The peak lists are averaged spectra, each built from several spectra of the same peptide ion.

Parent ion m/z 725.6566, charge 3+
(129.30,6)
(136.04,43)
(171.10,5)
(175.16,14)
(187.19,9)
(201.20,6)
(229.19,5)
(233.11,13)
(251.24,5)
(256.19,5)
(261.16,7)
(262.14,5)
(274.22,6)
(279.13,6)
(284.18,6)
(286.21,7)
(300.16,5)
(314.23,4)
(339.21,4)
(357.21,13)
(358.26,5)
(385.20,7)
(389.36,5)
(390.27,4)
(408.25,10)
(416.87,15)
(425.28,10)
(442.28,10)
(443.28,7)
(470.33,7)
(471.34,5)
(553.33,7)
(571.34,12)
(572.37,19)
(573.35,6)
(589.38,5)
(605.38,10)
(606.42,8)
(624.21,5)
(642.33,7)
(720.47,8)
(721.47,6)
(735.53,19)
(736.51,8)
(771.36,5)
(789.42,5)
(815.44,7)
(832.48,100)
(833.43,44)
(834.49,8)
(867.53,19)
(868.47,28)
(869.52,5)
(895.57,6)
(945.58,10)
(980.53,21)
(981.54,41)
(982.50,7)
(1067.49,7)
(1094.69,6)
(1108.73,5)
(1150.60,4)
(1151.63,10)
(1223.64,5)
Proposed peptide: ESGESVAEYDYLPYFYSR [very strong]
PTMs: none
Cleavages seen: 11 of 17
Residues the ladder does not order: E1-G3, E4-V6, A7-E8, Y16-S17
Labelled peaks: y1 175.16 | y3 425.28 | y4 572.37 | y5 735.53 | y6 832.48 | y6 2+ 416.87 | y7 945.58 | y8 1108.73 | y9 1223.64 | b3 274.22 | b6 589.38 | b8 789.42 | b10 1067.49 | y3-NH3 408.25 | y6-NH3 815.44 | b3-H2O 256.19 | b4-H2O 385.20 | b6-H2O 571.34 | b7-H2O 642.33 | b8-H2O 771.36 | Y immonium 136.04 | y4 isotope 573.35 | y5 isotope 736.51 | y6 isotope 833.43

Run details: Organism of origin: Zea mays. Frag. method: HCD. The fragment scans are low resolution (about ±0.5 m/z).